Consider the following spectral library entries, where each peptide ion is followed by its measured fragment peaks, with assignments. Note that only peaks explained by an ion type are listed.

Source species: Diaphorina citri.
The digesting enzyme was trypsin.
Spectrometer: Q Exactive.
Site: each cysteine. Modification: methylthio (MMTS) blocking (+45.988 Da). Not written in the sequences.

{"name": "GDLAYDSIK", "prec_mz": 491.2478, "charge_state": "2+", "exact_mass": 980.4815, "peaks": [
  {"mz": 84.08, "intensity": 8, "ann": "imm(K-NH3)"},
  {"mz": 86.10, "intensity": 100, "ann": "imm(L/I)"},
  {"mz": 129.10, "intensity": 5, "ann": "y1-H2O"},
  {"mz": 130.09, "intensity": 5, "ann": "y1-NH3"},
  {"mz": 136.08, "intensity": 10, "ann": "imm(Y)"},
  {"mz": 147.11, "intensity": 12, "ann": "y1"},
  {"mz": 157.13, "intensity": 7, "ann": "internal LA-CO"},
  {"mz": 173.06, "intensity": 8, "ann": "b2"},
  {"mz": 173.13, "intensity": 25, "ann": "internal SI-CO"},
  {"mz": 185.13, "intensity": 6, "ann": "internal LA"},
  {"mz": 201.12, "intensity": 9, "ann": "internal SI"},
  {"mz": 286.14, "intensity": 8, "ann": "b3"},
  {"mz": 347.23, "intensity": 7, "ann": "y3"},
  {"mz": 357.18, "intensity": 3, "ann": "b4"},
  {"mz": 462.26, "intensity": 5, "ann": "y4"},
  {"mz": 625.32, "intensity": 11, "ann": "y5"},
  {"mz": 696.35, "intensity": 14, "ann": "y6"}
]}
Chance of being right: 0.99

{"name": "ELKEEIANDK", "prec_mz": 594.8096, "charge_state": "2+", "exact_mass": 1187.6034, "peaks": [
  {"mz": 84.04, "intensity": 7, "ann": "imm(E-H2O)"},
  {"mz": 84.08, "intensity": 43, "ann": "imm(K-NH3)"},
  {"mz": 86.10, "intensity": 12, "ann": "imm(L/I)"},
  {"mz": 102.06, "intensity": 6, "ann": "a1"},
  {"mz": 129.10, "intensity": 100, "ann": "y1-H2O"},
  {"mz": 130.09, "intensity": 11, "ann": "y1-NH3"},
  {"mz": 147.11, "intensity": 19, "ann": "y1"},
  {"mz": 215.14, "intensity": 25, "ann": "a2"},
  {"mz": 244.13, "intensity": 3, "ann": "y2-H2O"},
  {"mz": 262.14, "intensity": 10, "ann": "y2"},
  {"mz": 353.22, "intensity": 3, "ann": "b3-H2O"},
  {"mz": 359.15, "intensity": 4, "ann": "y3-NH3"},
  {"mz": 376.18, "intensity": 7, "ann": "y3"},
  {"mz": 447.22, "intensity": 11, "ann": "y4"},
  {"mz": 465.23, "intensity": 6, "ann": "y8-NH3++"},
  {"mz": 473.75, "intensity": 17, "ann": "y8++"},
  {"mz": 482.26, "intensity": 8, "ann": "b4-H2O"},
  {"mz": 530.29, "intensity": 5, "ann": "y9++"},
  {"mz": 560.31, "intensity": 9, "ann": "y5"},
  {"mz": 585.81, "intensity": 44, "ann": "precursor-H2O++"},
  {"mz": 611.30, "intensity": 5, "ann": "b5-H2O"},
  {"mz": 689.35, "intensity": 14, "ann": "y6"},
  {"mz": 800.37, "intensity": 8, "ann": "y7-H2O"},
  {"mz": 818.39, "intensity": 23, "ann": "y7"},
  {"mz": 946.49, "intensity": 10, "ann": "y8"},
  {"mz": 1024.51, "intensity": 3, "ann": "b9-H2O"}
]}
Chance of being right: 0.99

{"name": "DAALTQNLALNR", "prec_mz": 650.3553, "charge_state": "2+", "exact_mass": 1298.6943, "peaks": [
  {"mz": 101.07, "intensity": 12, "ann": "imm(Q)"},
  {"mz": 159.08, "intensity": 35, "ann": "a2"},
  {"mz": 175.12, "intensity": 18, "ann": "y1"},
  {"mz": 187.07, "intensity": 100, "ann": "b2"},
  {"mz": 197.13, "intensity": 8, "ann": "internal LT-H2O"},
  {"mz": 215.14, "intensity": 18, "ann": "internal LT"},
  {"mz": 230.11, "intensity": 7, "ann": "a3"},
  {"mz": 258.11, "intensity": 91, "ann": "b3"},
  {"mz": 289.16, "intensity": 16, "ann": "y2"},
  {"mz": 371.20, "intensity": 6, "ann": "b4"},
  {"mz": 402.25, "intensity": 12, "ann": "y3"},
  {"mz": 454.23, "intensity": 5, "ann": "b5-H2O"},
  {"mz": 472.24, "intensity": 6, "ann": "b5"},
  {"mz": 473.28, "intensity": 31, "ann": "y4"},
  {"mz": 512.80, "intensity": 5, "ann": "y9-H2O++"},
  {"mz": 548.32, "intensity": 8, "ann": "y10-H2O++"},
  {"mz": 586.37, "intensity": 13, "ann": "y5"},
  {"mz": 700.41, "intensity": 34, "ann": "y6"},
  {"mz": 828.47, "intensity": 42, "ann": "y7"},
  {"mz": 912.50, "intensity": 7, "ann": "y8-NH3"},
  {"mz": 929.51, "intensity": 77, "ann": "y8"},
  {"mz": 1042.60, "intensity": 21, "ann": "y9"}
]}
Chance of being right: 0.99

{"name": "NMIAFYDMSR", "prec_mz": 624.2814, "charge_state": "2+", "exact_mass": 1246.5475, "peaks": [
  {"mz": 87.06, "intensity": 11, "ann": "a1"},
  {"mz": 104.05, "intensity": 21, "ann": "imm(M)"},
  {"mz": 120.08, "intensity": 35, "ann": "imm(F)"},
  {"mz": 136.08, "intensity": 20, "ann": "imm(Y)"},
  {"mz": 175.12, "intensity": 28, "ann": "y1"},
  {"mz": 218.10, "intensity": 83, "ann": "a2"},
  {"mz": 229.06, "intensity": 15, "ann": "b2-NH3"},
  {"mz": 246.09, "intensity": 71, "ann": "b2"},
  {"mz": 359.17, "intensity": 31, "ann": "b3"},
  {"mz": 393.19, "intensity": 25, "ann": "y3"},
  {"mz": 508.21, "intensity": 11, "ann": "y4"},
  {"mz": 671.28, "intensity": 16, "ann": "y5"},
  {"mz": 818.35, "intensity": 52, "ann": "y6"},
  {"mz": 889.39, "intensity": 100, "ann": "y7"},
  {"mz": 1002.47, "intensity": 60, "ann": "y8"}
]}
Chance of being right: 0.99